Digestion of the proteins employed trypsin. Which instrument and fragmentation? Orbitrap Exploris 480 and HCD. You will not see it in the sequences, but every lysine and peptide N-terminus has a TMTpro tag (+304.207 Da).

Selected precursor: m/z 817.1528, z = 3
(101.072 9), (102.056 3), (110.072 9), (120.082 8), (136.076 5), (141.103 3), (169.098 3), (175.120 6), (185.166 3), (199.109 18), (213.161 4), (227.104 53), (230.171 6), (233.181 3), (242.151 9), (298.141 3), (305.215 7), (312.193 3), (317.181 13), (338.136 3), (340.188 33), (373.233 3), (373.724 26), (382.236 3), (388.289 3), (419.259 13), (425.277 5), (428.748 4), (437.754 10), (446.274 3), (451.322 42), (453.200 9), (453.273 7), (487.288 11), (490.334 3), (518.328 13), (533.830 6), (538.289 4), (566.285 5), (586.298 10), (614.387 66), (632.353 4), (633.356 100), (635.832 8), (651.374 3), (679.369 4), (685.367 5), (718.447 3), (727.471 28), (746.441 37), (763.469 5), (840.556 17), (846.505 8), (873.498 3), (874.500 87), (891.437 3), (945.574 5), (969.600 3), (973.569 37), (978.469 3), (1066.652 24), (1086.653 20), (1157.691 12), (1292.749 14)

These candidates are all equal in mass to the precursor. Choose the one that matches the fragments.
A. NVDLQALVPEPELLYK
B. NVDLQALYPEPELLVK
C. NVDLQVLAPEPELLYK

Choice C (NVDLQVLAPEPELLYK). The number of matched b and y ions is 14 for A, 6 for B and 16 for C.

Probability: 0.99
Peak identities: 101.072 [imm(Q)]; 102.056 [imm(E)]; 136.076 [imm(Y)]; 141.103 [int AP-CO]; 169.098 [int AP]; 185.166 [int VL-CO]; 199.109 [int PE-CO]; 213.161 [int VL]; 227.104 [int PE]; 242.151 [int LQ]; 298.141 [int APE]; 305.215 [tag ion]; 340.188 [int PEL]; 419.259 [b1]; 451.322 [y1]; 453.200 [int PEPE]; 453.273 [int PELL]; 490.334 [a2]; 518.328 [b2]; 533.830 [y6^2]; 566.285 [int PEPEL]; 614.387 [y2]; 633.356 [b3]; 679.369 [int PEPELL]; 718.447 [a4]; 727.471 [y3]; 746.441 [b4]; 840.556 [y4]; 846.505 [a5]; 874.500 [b5]; 945.574 [a6]; 969.600 [y5]; 973.569 [b6]; 1066.652 [y6]; 1086.653 [b7]; 1157.691 [b8]; 1292.749 [y8]